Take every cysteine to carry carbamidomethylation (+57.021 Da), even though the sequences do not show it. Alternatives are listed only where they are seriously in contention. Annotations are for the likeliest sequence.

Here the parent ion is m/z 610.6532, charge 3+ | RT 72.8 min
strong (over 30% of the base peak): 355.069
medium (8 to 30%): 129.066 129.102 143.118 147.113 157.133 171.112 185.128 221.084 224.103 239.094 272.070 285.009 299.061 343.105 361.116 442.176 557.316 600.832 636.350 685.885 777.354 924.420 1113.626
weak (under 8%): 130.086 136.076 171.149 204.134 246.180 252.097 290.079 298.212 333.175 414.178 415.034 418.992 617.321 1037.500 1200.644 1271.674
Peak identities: 147.113 = y1; 246.180 = y2; 1113.626 = y10; 557.316 = y10 2+; 1200.644 = y11; 600.832 = y11 2+; 636.350 = y12 2+; 685.885 = y13 2+; 290.079 = b2; 361.116 = b3; 129.102 = y1-H2O; 130.086 = y1-NH3; 272.070 = b2-H2O; 343.105 = b3-H2O; 442.176 = b4-H2O
Proposed peptide: ECAVVASPDEIRGSIVK 99%
Elemental formula: C77H132N22O27S | Precursor mass error: +1.3 ppm | Intensity explained: 40% | Backbone bonds with an ion: 8 of 16 | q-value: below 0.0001 | Protein: Acyl-coenzyme A synthetase (BATR1942_12515, A0ABM5LZX6) | Residues: 445-461 | Organism: Bacillus atrophaeus | Order not shown by the fragments: E1-C2, P8-I15

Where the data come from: The origin of the sample is Bacillus atrophaeus ATCC 9372. Conditions of this sample: strain: ATCC 9372; material: spores; extract: SDS-PAGE single band, trypsin digest. The sample was digested using trypsin. Source instrument: Q Exactive HF.